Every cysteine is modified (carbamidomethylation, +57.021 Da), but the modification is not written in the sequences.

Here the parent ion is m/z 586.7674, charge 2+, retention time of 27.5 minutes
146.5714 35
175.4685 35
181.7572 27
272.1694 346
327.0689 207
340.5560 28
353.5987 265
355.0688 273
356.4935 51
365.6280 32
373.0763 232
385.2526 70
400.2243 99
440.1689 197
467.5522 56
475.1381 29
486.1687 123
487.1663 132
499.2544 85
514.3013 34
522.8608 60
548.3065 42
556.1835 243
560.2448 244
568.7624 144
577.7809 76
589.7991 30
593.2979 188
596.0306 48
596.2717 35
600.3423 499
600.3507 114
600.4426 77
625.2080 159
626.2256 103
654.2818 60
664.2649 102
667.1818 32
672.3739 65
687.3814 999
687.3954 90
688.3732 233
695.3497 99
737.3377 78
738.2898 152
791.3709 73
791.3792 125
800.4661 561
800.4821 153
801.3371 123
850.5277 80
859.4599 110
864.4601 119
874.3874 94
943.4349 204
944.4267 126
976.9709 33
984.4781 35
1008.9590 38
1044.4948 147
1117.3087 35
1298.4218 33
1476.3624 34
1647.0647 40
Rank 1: EY(+79.97)LSSLQPR
Estimated confidence: probable
Lower-ranked matches: none
Modifications: phosphorylation on Y2; Molecular formula: C48H78N13O19P; Calculated monoisotopic mass: 1171.5275 Da; Share of listed intensity explained: 37%; Order taken from the database: E1-Y2, S5-L6, P8-R9
Marked peaks:
mz,ion
687.3814,y6
800.4661,y7
600.3423,y5
272.1694,y2
355.0688,b2-H2O
373.0763,b2
486.1687,b3
400.2243,y3

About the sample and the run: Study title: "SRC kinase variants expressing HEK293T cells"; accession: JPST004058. Material from Homo sapiens was analysed. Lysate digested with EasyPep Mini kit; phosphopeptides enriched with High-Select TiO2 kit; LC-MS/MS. Sample conditions: strain: HEK293T; material: cell lysate; extract: TiO2 phosphopeptide enrichment. Proteolysis was carried out with trypsin.